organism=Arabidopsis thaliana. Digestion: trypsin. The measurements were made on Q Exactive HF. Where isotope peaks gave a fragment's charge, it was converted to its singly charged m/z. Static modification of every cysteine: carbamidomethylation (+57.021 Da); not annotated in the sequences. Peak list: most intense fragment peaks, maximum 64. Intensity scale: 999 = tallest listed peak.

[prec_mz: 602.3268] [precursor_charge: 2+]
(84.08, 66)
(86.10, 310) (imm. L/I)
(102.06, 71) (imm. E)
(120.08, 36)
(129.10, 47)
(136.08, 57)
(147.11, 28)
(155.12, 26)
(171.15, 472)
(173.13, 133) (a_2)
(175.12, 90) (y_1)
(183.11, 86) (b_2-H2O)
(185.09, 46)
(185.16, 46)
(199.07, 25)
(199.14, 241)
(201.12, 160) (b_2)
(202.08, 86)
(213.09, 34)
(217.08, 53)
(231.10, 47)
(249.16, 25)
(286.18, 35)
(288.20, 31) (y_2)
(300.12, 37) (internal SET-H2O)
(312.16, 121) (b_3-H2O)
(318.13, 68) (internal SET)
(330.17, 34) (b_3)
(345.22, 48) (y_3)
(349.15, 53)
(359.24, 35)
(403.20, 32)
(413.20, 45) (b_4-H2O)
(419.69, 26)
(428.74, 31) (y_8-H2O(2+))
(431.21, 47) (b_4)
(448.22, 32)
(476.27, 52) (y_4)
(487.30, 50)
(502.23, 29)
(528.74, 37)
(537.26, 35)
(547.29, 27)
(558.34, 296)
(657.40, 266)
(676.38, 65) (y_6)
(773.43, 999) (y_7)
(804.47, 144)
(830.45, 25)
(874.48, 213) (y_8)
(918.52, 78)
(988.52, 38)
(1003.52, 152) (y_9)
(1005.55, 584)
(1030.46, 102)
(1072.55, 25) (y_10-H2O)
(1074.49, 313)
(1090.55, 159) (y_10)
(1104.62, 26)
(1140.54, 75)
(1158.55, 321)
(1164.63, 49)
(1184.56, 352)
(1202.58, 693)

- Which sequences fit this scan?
  - LSETPSLMGLR 90%

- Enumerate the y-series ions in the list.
  y1, y2, y3, y4, y6, y7, y8, y9 and y10.

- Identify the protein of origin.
  Protein SOSEKI 3 (SOK3, Q8GYT8), residues 384 to 394.

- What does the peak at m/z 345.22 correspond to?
  mz=345.22; ion=y_3; description=the last 3 residues (GLR), charge 1+